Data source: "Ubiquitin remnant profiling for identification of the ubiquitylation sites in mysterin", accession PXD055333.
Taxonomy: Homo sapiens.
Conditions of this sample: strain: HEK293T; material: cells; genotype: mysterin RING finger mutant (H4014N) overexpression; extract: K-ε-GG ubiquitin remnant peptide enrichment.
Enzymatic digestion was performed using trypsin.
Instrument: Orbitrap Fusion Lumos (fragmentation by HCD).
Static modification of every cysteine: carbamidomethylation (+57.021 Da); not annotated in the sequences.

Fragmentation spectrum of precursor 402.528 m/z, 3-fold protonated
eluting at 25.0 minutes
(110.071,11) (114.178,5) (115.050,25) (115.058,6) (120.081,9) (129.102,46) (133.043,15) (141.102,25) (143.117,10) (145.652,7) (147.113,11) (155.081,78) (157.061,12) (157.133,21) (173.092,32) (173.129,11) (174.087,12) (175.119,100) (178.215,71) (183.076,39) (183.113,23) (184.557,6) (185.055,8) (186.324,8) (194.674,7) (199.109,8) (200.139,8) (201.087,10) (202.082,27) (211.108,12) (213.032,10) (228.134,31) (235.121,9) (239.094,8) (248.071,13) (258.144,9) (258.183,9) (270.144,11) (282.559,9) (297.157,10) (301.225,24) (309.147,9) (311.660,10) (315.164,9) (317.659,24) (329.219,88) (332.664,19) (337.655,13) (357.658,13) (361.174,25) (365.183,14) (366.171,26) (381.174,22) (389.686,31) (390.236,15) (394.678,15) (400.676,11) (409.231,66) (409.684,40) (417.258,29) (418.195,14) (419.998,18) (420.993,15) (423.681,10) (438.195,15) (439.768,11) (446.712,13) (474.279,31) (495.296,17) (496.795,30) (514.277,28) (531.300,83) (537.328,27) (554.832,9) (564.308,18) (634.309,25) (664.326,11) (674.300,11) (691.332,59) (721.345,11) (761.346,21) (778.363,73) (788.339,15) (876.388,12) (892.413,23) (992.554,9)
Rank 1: EALNSCNK(+114.04)R
Est. probability: 0.99
Modifications: a diglycine remnant of ubiquitin on K8
Elemental formula: C46H80N18O18S
Explained intensity: 34%
From protein: Nucleolin (NCL, P19338)
Protein's organism: Homo sapiens
Measured neutral mass: 1204.562 Da
Annotation: 133.043 [C(cam) immonium]; 173.092 [a2]; 175.119 [y1]; 183.076 [b2-H2O]; 201.087 [b2]; 297.157 [LNS-H2O internal]; 315.164 [LNS internal]; 337.655 [y4-NH3^2]; 381.174 [y5-NH3^2]; 389.686 [y5^2]; 417.258 [y2]; 438.195 [y6-NH3^2]; 446.712 [y6^2]; 514.277 [y3-NH3]; 531.300 [y3]; 674.300 [y4-NH3]; 691.332 [y4]; 761.346 [y5-NH3]; 778.363 [y5]; 892.413 [y6]